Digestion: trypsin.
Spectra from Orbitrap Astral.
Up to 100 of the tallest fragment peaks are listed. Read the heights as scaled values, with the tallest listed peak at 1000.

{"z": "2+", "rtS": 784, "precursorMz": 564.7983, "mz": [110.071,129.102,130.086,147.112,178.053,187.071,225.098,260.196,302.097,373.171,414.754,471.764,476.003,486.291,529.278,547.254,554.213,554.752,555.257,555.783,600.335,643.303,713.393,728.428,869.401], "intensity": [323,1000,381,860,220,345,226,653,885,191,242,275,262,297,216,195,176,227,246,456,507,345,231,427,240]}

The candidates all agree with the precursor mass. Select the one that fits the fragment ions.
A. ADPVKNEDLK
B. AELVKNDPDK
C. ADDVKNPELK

(C)
A count of matched b and y ions gives 6 for A, 2 for B and 11 for C.

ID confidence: confident
Peak assignments: y1 147.112, y2 260.196, y4 486.291, y5 600.335, y6 728.428, y8++ 471.764, y9++ 529.278, b2 187.071, b3 302.097, b6 643.303, b8 869.401, y1-H2O 129.102, y1-NH3 130.086